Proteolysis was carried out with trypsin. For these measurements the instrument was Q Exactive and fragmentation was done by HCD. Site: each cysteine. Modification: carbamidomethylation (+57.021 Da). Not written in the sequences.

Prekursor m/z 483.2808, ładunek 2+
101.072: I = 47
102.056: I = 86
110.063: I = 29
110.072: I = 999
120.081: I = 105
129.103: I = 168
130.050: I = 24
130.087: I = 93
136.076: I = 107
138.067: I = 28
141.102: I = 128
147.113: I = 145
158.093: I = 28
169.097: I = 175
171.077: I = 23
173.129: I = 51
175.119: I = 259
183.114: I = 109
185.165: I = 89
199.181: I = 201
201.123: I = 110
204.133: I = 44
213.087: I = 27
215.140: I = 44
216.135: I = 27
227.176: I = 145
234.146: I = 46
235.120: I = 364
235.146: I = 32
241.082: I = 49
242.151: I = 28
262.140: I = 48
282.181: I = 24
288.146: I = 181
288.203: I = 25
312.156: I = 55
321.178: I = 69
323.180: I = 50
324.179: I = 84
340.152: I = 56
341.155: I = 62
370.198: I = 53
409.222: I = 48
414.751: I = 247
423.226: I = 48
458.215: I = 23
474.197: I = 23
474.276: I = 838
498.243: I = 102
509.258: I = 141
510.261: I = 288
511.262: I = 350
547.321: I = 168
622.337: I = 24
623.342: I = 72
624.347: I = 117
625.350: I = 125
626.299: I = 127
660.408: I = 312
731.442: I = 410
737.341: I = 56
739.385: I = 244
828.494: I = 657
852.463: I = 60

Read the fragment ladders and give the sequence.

The precursor is at m/z 483.2808, its charge is 2+, and its neutral mass is 964.547 Da.

Take water plus a proton (19.018) as the start and read the y series from the C-terminus:
y1 175.119: +156.101 = R
y2 288.203: +113.084 = L/I
y? 547.321: +259.118 = a gap that fits C(+57.02) + V, or K + M, or M + Q (order open)
y? 660.408: +113.087 = L/I
y? 731.442: +71.034 = A
y? 828.494: +97.052 = P
Going from the last y ion to the whole peptide (MH+): 137.06 = H

That gives HPAL[gap 259.118]LR; these steps do not settle the rest. Read L as L or I.

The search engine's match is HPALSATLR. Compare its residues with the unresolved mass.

- SAT: calculated 259.117, observed 259.118
Total: 964.545 Da calculated, 964.547 Da from the precursor.

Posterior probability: 0.99
Fragment ions:
  110.072 imm. H
  141.102 internal PA-CO
  158.093 y1-NH3+
  169.097 internal PA
  173.129 internal LS-CO
  175.119 y1+
  183.114 internal LS-H2O
  201.123 internal LS
  215.140 internal TL
  235.120 b2+
  282.181 internal PAL
  288.146 b3-H2O+
  288.203 y2+
  414.751 y8++
  474.276 parent-H2O++
  547.321 y5+
  660.408 y6+
  731.442 y7+
  828.494 y8+